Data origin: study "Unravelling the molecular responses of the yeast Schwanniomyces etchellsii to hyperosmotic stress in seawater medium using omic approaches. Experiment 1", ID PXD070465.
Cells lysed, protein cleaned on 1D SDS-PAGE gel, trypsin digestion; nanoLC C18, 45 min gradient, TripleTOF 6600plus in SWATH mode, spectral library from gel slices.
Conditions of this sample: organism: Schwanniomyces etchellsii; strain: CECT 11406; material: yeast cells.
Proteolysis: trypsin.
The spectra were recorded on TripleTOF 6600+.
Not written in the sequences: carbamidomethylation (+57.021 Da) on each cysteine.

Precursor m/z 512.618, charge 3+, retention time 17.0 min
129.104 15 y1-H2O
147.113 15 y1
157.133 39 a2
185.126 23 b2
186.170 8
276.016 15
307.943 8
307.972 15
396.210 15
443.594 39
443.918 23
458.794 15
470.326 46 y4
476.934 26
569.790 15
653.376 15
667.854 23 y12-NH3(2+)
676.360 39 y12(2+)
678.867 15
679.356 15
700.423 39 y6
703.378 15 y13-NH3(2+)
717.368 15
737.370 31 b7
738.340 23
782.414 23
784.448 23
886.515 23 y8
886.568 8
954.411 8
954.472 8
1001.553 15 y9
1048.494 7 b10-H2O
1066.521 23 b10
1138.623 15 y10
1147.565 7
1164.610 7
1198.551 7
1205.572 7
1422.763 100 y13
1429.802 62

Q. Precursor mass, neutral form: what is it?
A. It comes to 1534.832 Da, via (m/z − 1.00728) × 3.

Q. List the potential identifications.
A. LANVHDSVTEPLLK (99%)

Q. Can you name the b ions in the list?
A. b2, b7 and b10.

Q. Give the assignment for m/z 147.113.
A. The peak at m/z 147.113 is assigned to y1, which represents the last residue (K), charge 1+.

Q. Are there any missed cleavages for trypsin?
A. Missed sites: 0.